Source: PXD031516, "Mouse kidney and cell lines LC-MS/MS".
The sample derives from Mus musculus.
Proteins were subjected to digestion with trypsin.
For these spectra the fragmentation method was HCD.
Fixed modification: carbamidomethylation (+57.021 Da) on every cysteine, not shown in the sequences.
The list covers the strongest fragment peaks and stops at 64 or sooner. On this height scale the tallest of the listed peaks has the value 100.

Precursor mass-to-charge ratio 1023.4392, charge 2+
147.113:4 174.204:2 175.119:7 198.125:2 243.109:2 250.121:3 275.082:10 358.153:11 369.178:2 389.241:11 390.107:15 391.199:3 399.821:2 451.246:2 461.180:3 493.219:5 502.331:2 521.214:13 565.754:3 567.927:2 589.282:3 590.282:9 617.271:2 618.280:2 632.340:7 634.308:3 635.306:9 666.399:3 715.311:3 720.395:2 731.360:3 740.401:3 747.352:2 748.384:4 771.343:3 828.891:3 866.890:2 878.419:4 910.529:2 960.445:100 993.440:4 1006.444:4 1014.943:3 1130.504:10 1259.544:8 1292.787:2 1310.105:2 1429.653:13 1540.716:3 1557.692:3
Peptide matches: {"NCDVQGLEHDMDEINTR": "99%"}
Chemical formula: C80H128N26O33S2 | Monoisotopic mass: 2044.8579 Da | Error: +2.9 ppm | Backbone bonds with an ion: 11 of 16 | Source protein: Microtubule-actin cross-linking factor 1, isoforms 6/7 (Macf1, Q69ZZ9) | Location: 1121-1137 | Neutral mass: 2044.864 Da
Fragment assignments:
147.113 4 ?
174.204 2 ?
175.119 7 y1
198.125 2 ?
243.109 2 ?
250.121 3 ?
275.082 10 b2
358.153 11 ?
369.178 2 ?
389.241 11 ?
390.107 15 b3
391.199 3 ?
399.821 2 ?
451.246 2 ?
461.180 3 ?
493.219 5 ?
502.331 2 ?
521.214 13 ?
565.754 3 y9^2+
567.927 2 ?
589.282 3 ?
590.282 9 ?
617.271 2 ?
618.280 2 ?
632.340 7 y5
634.308 3 ?
635.306 9 ?
666.399 3 ?
715.311 3 y12^2+
720.395 2 ?
731.360 3 ?
740.401 3 ?
747.352 2 y6
748.384 4 ?
771.343 3 ?
828.891 3 y14^2+
866.890 2 ?
878.419 4 y7
910.529 2 ?
960.445 100 ?
993.440 4 y8
1006.444 4 ?
1014.943 3 prec-NH3^2+
1130.504 10 y9
1259.544 8 y10
1292.787 2 ?
1310.105 2 ?
1429.653 13 y12
1540.716 3 ?
1557.692 3 y13